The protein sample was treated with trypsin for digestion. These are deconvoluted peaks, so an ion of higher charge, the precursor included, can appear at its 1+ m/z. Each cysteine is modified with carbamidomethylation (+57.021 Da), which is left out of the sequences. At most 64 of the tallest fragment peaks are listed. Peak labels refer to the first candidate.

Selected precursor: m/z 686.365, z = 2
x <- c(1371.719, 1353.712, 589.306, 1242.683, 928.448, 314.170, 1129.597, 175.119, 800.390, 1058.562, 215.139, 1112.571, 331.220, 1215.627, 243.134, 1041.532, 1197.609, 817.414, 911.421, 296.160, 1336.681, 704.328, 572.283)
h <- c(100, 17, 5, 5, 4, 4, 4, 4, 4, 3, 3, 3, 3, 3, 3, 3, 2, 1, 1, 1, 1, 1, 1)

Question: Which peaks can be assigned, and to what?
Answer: y1 175.119; a2 215.139; b2 243.134; b3-H2O 296.160; b3 314.170; y2 331.220; y4-NH3 572.283; y4 589.306; y5 704.328; y6-NH3 800.390; y6 817.414; y7-NH3 928.448; y8-NH3 1041.532; y8 1058.562; y9-NH3 1112.571; y9 1129.597; b10 1197.609; y10 1242.683; parent 1371.719

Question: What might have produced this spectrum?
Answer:
* ELALQLDEERR	near certain, 99%

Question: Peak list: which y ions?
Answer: y1, y2, y4, y5, y6, y8, y9 and y10.

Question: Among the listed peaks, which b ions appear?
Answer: b2, b3 and b10.

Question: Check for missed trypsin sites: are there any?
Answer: The chain stayed uncut after R10, which makes 1.